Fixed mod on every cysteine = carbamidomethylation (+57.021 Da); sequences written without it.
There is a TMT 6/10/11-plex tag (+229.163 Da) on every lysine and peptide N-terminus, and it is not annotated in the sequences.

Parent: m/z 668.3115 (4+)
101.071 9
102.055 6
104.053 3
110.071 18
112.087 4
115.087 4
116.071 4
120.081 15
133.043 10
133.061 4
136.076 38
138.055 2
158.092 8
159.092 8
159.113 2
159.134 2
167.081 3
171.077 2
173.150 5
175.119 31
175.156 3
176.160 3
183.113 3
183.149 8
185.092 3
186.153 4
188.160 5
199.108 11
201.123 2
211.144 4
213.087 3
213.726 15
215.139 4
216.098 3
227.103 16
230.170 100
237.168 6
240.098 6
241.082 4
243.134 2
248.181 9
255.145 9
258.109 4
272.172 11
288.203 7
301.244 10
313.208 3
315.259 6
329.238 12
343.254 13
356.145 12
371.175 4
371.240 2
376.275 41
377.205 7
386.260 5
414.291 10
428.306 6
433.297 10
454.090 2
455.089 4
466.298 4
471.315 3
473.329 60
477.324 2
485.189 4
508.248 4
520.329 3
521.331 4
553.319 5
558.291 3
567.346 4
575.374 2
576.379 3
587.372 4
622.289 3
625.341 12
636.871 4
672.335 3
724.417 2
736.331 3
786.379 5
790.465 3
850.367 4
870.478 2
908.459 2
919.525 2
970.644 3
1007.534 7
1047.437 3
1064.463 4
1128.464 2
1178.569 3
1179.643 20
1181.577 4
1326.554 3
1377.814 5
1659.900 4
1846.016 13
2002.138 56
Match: M(ox)MNNNYDCPLPEEETNPK
Probability: 95%
Modifications: oxidation on M1
Calculated monoisotopic mass: 2669.2177 Da
Mass error: -0.3 ppm
Matched intensity: 38%
Cleavages seen: 9 of 17
Source protein: Plakophilin-1 (PKP1, Q13835)
Labelled peaks:
376.28	y1
473.33	y2
237.17	y2²⁺
587.37	y3
377.21	b1
508.25	b2
622.29	b3
736.33	b4
850.37	b5
1128.46	b7
558.29	b3-CH4SO
672.34	b4-CH4SO
786.38	b5-CH4SO
1064.46	b7-CH4SO
356.15	int PEE
371.18	int CPL
485.19	int PEEE
102.06	E immonium
104.05	M immonium
133.04	C(cam) immonium
136.08	Y immonium
230.17	cleaved tag

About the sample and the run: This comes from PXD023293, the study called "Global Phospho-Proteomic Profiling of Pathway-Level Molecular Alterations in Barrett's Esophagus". Organism of origin: Homo sapiens. Sample details: material: esophageal biopsy; multiplexed: Barrett's esophagus, paired adjacent normal and non-Barrett's control biopsies. Cleaved with trypsin. Source instrument: Q Exactive HF-X. Where isotope peaks gave a fragment's charge, it was converted to its singly charged m/z.